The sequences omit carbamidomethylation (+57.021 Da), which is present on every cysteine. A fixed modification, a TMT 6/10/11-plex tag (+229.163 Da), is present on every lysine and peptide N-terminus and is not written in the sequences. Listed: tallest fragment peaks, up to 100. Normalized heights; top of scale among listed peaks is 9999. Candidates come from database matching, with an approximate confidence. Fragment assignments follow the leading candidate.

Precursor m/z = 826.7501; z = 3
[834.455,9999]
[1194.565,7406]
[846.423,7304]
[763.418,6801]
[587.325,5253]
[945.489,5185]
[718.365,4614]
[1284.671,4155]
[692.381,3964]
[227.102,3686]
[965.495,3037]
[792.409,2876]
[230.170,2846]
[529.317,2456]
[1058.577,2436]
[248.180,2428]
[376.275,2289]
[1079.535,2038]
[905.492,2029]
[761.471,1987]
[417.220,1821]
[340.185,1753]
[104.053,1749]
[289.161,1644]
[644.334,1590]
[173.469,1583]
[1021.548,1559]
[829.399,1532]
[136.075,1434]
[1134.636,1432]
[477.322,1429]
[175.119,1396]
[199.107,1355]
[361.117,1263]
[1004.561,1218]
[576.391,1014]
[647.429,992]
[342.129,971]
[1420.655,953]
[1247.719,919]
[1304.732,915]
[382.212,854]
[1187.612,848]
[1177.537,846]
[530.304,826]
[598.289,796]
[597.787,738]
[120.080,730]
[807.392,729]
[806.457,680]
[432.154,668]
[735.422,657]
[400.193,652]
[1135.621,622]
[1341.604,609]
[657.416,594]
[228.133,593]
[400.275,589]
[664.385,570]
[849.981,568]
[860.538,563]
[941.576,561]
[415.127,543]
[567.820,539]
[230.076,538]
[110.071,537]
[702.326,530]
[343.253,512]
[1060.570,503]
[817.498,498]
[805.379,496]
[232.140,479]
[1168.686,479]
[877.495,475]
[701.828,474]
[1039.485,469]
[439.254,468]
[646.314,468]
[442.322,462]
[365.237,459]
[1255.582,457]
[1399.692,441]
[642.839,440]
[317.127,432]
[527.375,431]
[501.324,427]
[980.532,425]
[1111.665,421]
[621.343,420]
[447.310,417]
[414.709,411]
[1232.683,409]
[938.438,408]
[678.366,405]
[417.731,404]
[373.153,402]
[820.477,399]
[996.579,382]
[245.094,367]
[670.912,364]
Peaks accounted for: {"175.119": "y(1)", "232.140": "y(2)", "289.161": "y(3)", "417.220": "y(4)", "530.304": "y(5)", "587.325": "y(6)", "718.365": "y(7)", "846.423": "y(8)", "945.489": "y(9)", "1058.577": "y(10)", "1187.612": "y(11)", "1284.671": "y(12)", "642.839": "y(12) 2+", "1399.692": "y(13)", "400.275": "b(2)", "529.317": "b(3)", "692.381": "b(4)", "763.418": "b(5)", "834.455": "b(6)", "965.495": "b(7)", "1079.535": "b(8)", "1194.565": "b(9)", "1420.655": "b(11)", "400.193": "y(4)-NH3", "829.399": "y(8)-NH3", "1177.537": "b(9)-NH3", "501.324": "a(3)", "664.385": "a(4)", "735.422": "a(5)", "806.457": "a(6)", "199.107": "internal PE-CO", "227.102": "internal PE", "228.133": "internal VQ", "230.076": "internal ND", "317.127": "internal AMN", "340.185": "internal PEL", "342.129": "internal DPE", "361.117": "internal MND", "432.154": "internal AMND", "439.254": "internal PELV", "104.053": "imm. M", "136.075": "imm. Y", "230.170": "intact tag"}
Peptide candidates: {"GLEYAAMNDPELVQMGIQGGR": "99%"}
PTMs: only the fixed ones
Molecular formula: C103[13C]4H173N28[15N]O34S2
Theoretical neutral mass: 2477.2246 Da
Intensity explained: 68%
Bond coverage: 19 of 20
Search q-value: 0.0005
Precursor neutral mass: 2477.228 Da
Order taken from the database: G1-L2

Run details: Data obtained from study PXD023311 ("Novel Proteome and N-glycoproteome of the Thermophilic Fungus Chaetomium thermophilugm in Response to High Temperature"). The sample analysed here came from Thermochaetoides thermophila. Sample details: strain: CGMCC 3.17990; material: mycelium; medium: CCM medium; time: 3 days growth; temperature: 30, 50 and 55 °C mixed in one TMT set; fraction: 16. Peptides were generated by digestion with trypsin. Measured on Q Exactive Plus (HCD).